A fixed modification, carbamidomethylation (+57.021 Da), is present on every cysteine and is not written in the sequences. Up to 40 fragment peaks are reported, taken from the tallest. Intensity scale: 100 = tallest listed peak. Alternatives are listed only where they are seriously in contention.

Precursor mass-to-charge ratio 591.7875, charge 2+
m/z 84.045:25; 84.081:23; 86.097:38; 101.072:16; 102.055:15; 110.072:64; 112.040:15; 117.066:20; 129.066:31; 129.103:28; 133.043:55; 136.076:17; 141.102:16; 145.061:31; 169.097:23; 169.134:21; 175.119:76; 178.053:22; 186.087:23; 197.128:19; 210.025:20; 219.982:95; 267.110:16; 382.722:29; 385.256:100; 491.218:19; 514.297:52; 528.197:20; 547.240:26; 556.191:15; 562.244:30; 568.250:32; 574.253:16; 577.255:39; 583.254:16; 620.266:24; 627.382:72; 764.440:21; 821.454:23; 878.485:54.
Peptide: GSCGGHLEPLR (confident, 99%)
Molecular formula: C48H79N17O16S
Monoisotopic mass: 1181.5611 Da
Precursor mass error: -0.6 ppm
Share of listed intensity explained: 55%
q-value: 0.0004
Taxon: Plasmodium falciparum
Neutral mass: 1181.560 Da
Residues whose order the peaks leave open: G1-S2, P9-L10
Peak identities:
m/z 84.045:25 "imm. E-H2O"; 84.081:23 "n/a"; 86.097:38 "imm. L/I"; 101.072:16 "n/a"; 102.055:15 "imm. E"; 110.072:64 "imm. H"; 112.040:15 "n/a"; 117.066:20 "a2"; 129.066:31 "n/a"; 129.103:28 "n/a"; 133.043:55 "imm. C(cam)"; 136.076:17 "n/a"; 141.102:16 "n/a"; 145.061:31 "b2"; 169.097:23 "n/a"; 169.134:21 "n/a"; 175.119:76 "y1"; 178.053:22 "n/a"; 186.087:23 "n/a"; 197.128:19 "n/a"; 210.025:20 "n/a"; 219.982:95 "n/a"; 267.110:16 "n/a"; 382.722:29 "y6^2"; 385.256:100 "y3"; 491.218:19 "n/a"; 514.297:52 "y4"; 528.197:20 "a6"; 547.240:26 "n/a"; 556.191:15 "b6"; 562.244:30 "n/a"; 568.250:32 "n/a"; 574.253:16 "n/a"; 577.255:39 "n/a"; 583.254:16 "n/a"; 620.266:24 "n/a"; 627.382:72 "y5"; 764.440:21 "y6"; 821.454:23 "y7"; 878.485:54 "y8".

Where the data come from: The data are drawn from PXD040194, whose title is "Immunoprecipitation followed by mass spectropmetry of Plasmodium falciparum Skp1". The specimen is from Plasmodium falciparum 3D7. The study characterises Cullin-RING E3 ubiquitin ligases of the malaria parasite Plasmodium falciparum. Digestion protease: trypsin. Acquisition details: instrument Q Exactive HF, fragmentation HCD.